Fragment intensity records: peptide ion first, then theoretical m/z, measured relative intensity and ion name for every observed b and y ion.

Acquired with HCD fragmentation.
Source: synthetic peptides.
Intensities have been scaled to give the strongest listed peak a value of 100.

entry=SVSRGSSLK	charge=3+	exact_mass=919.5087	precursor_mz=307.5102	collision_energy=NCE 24
# m/e	I	Ion
147.113	12	y1
187.108	6	b2
260.197	1	y2
367.711	100	y7++
417.246	22	y8++
491.282	2	y5
574.294	2	b6
661.326	2	b7

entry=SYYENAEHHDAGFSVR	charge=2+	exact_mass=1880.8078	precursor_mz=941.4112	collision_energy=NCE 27
# m/e	I	Ion
175.119	29	y1
251.103	14	b2
361.219	29	y3
636.346	86	y6
670.311	43	y12++
734.832	29	y13++
751.373	57	y7
816.363	71	y14++
888.432	100	y8
994.390	29	b8
1025.491	86	y9
1131.449	14	b9
1154.534	43	y10
1225.571	14	y11
1246.476	43	b10

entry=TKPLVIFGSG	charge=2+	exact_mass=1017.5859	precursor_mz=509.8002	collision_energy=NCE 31
# m/e	I	Ion
163.071	100	y2
220.093	43	y3
230.150	85	b2
270.181	3	b5++
326.723	4	b6++
367.161	46	y4
400.257	7	b7++
440.287	9	b4
480.245	31	y5
539.355	39	b5
652.439	52	b6
789.451	34	y8
799.508	21	b7
856.529	28	b8

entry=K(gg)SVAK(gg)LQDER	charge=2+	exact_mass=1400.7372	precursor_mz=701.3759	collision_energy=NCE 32
# m/e	I	Ion
175.119	17	y1
304.162	75	y2
330.177	15	b2
419.188	10	y3
429.246	25	b3
500.283	15	b4
547.247	27	y4
660.331	56	y5
742.421	11	b5
855.505	12	b6
902.469	48	y6
973.506	100	y7
1072.575	69	y8
1098.590	8	b8
1159.607	52	y9

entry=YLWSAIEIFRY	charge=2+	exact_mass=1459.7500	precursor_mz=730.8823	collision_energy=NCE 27
# m/e	I	Ion
182.081	3	y1
277.155	40	b2
338.182	9	y2
463.234	15	b3
485.251	20	y3
550.266	8	b4
592.809	11	y9++
598.335	18	y4
621.303	7	b5
640.345	3	b10++
727.377	52	y5
734.387	4	b6
840.461	61	y6
863.430	3	b7
911.499	56	y7
998.531	100	y8
1184.610	97	y9
1297.694	7	y10

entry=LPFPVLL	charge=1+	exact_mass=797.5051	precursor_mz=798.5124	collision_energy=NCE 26
# m/e	I	Ion
211.144	19	b2
245.186	13	y2
344.254	1	y3
358.213	26	b3
441.307	100	y4
455.265	11	b4
554.334	56	b5
588.376	26	y5
667.418	55	b6
685.428	36	y6

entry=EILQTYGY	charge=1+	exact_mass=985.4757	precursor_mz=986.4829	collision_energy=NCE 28
# m/e	I	Ion
182.081	6	y1
239.103	27	y2
243.134	100	b2
356.218	60	b3
402.166	38	y3
484.277	57	b4
503.214	34	y4
585.324	77	b5
631.272	37	y5
744.356	17	y6
748.388	15	b6
805.409	12	b7

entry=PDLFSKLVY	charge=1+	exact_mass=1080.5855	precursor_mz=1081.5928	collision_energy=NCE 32
# m/e	I	Ion
213.087	56	b2
326.171	100	b3
473.239	36	b4
522.329	14	y4
560.271	30	b5
609.361	4	y5
688.366	57	b6
756.429	5	y6
801.451	99	b7
900.519	45	b8

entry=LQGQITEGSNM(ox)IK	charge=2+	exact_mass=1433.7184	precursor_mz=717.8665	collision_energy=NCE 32
# m/e	I	Ion
147.113	10	y1
242.150	100	b2
260.197	6	y2
299.171	36	b3
407.232	8	y3
427.230	34	b4
448.213	2	y8++
521.275	9	y4
540.314	7	b5
608.307	8	y5
661.324	4	y12++
665.329	46	y6
794.371	29	y7
895.419	85	y8
1008.503	36	y9
1136.562	5	y10
1193.583	60	y11

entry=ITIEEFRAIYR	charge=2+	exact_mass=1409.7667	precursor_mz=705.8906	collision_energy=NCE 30
# m/e	I	Ion
175.119	100	y1
215.139	43	b2
338.182	10	y2
413.240	75	y6++
477.761	45	y7++
522.303	27	y4
598.825	11	y9++
1073.599	15	b9
1236.662	40	b10

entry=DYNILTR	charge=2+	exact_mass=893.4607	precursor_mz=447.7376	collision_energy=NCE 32
# m/e	I	Ion
175.119	20	y1
276.167	26	y2
279.098	21	b2
389.251	61	y3
393.140	13	b3
502.335	40	y4
506.225	1	b4
616.378	100	y5

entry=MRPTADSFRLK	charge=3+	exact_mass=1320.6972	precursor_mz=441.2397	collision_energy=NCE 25
# m/e	I	Ion
147.113	13	y1
288.149	13	b2
325.703	100	y5++
336.660	13	b6++
383.216	27	y6++
416.298	13	y3
486.249	27	b4
517.785	13	y9++
531.761	27	b9++
557.286	33	b5
563.366	27	y4
588.303	20	b10++
650.398	40	y5
672.313	73	b6
765.425	27	y6
906.414	20	b8

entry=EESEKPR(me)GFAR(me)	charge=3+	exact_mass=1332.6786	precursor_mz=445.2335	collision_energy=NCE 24
# m/e	I	Ion
189.135	2	y1
259.092	7	b2
366.219	31	y6++
430.267	25	y7++
464.262	2	y4
494.788	14	y8++
538.304	100	y9++
602.825	12	y10++